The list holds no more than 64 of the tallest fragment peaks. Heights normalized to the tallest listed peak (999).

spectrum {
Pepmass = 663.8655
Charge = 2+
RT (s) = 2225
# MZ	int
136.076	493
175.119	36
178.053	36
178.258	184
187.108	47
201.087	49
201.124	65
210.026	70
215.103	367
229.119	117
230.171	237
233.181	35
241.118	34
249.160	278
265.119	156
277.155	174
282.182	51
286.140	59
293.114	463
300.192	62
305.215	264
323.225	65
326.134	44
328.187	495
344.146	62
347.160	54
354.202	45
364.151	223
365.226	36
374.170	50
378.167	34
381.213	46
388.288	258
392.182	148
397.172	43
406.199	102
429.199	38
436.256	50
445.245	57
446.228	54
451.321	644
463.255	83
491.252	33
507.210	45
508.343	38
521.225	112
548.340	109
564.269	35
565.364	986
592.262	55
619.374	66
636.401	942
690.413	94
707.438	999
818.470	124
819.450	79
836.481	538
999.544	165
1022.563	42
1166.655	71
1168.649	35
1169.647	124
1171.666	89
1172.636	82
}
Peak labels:
451.321: y(1) +K[TMTpro]
565.364: y(2) +N
636.401: y(3) +A
707.438: y(4) +A
836.481: y(5) +E
999.544: y(6) +Y
215.103: b(2) +VD
328.187: b(3) +L
491.252: b(4) +Y
548.340: y(2)-NH3
619.374: y(3)-NH3
690.413: y(4)-NH3
818.470: y(5)-H2O
819.450: y(5)-NH3
187.108: a(2)
300.192: a(3)
463.255: a(4)
201.087: int. EA
201.124: int. DL-CO
229.119: int. DL
249.160: int. LY-CO
265.119: int. YE-CO
277.155: int. LY
293.114: int. YE
364.151: int. YEA
392.182: int. DLY
406.199: int. LYE
521.225: int. DLYE
136.076: imm. Y
305.215: tag ion
Potential peptides:
- VDLYEAANK[TMTpro], probability 0.99
Formula: C53[13C]7H96N12[15N]2O19
Calculated mass: 1325.7152 Da
Precursor error: +1.0 ppm
Bonds covered: 7 of 8
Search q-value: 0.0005
Protein's organism: Mus musculus
Precursor neutral mass: 1325.716 Da
Stretches of unproven order: V1-D2

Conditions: The specimen is from Mus musculus. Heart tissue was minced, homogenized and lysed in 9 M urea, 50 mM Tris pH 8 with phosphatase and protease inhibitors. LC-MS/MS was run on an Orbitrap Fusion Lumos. Cleaved with trypsin. Recorded with HCD fragmentation (instrument: Orbitrap Fusion Lumos).